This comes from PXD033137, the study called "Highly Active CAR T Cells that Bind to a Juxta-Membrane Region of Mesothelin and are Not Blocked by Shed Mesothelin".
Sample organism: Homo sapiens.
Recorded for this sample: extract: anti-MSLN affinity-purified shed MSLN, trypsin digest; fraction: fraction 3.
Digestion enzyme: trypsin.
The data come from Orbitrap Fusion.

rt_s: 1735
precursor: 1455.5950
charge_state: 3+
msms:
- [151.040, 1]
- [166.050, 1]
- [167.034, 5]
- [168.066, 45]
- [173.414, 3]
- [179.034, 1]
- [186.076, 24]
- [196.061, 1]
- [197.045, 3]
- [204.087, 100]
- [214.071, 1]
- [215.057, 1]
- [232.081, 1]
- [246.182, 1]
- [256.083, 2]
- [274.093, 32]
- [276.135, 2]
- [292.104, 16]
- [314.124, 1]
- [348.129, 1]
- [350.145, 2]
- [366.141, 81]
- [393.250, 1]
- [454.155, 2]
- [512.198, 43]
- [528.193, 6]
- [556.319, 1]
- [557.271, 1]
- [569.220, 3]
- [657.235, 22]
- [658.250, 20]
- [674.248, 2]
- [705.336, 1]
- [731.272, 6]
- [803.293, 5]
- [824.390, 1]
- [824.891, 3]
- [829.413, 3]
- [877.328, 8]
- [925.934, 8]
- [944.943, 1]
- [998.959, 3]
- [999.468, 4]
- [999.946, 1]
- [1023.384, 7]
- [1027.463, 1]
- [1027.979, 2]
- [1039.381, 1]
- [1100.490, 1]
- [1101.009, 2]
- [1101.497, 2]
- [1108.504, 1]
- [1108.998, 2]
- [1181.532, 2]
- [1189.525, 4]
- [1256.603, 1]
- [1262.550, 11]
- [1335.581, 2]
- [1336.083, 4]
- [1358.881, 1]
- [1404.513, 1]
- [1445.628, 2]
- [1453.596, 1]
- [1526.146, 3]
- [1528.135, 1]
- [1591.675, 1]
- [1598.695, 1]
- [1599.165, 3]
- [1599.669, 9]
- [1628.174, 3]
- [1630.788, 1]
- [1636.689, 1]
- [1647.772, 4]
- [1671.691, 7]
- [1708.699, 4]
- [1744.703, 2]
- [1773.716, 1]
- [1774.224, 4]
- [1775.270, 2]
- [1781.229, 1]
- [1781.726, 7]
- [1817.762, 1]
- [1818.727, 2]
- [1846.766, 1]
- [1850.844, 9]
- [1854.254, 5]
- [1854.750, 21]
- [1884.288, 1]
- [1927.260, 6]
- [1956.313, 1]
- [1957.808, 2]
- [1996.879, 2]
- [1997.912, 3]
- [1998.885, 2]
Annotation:
- y2 +VK, 246.18
- y3 +F, 393.25
- y4 +Y, 556.32
- y7 +GSE, 829.41
- b6, 705.34
- y12-H2O, 1445.63
- b5-NH3, 557.27
- HexNAc-2H2O oxonium, 168.07
- HexNAc-H2O oxonium, 186.08
- HexNAc oxonium, 204.09
- NeuAc-H2O oxonium, 274.09
- NeuAc oxonium, 292.10
- HexHexNAc oxonium, 366.14
- HexHexNAcFuc oxonium, 512.20
- Hex2HexNAc oxonium, 528.19
- HexHexNAcNeuAc oxonium, 657.24
- Y0++, 824.39
- Y1++, 925.93
- Y1+Fuc++, 998.96
- Y2++, 1027.46
- Y2+Fuc++, 1100.49
- Y3++, 1108.50
- Y4++, 1189.53
- Y0, 1647.77
- Y1, 1850.84
- internal FQ, 276.14
- Y0++ isotope, 824.89
- Y1+Fuc++ isotope, 999.47
- Y3++ isotope, 1109.00
Match: LAFQNMN[Glycan:HexNAc5Hex6Fuc1NeuAc2]GSEYFVK selected as M+1
Assignment confidence: 0.90
Formula: C179H279N25O97S
Calculated monoisotopic mass: 4362.7388 Da
Cleavages seen: 5 of 13
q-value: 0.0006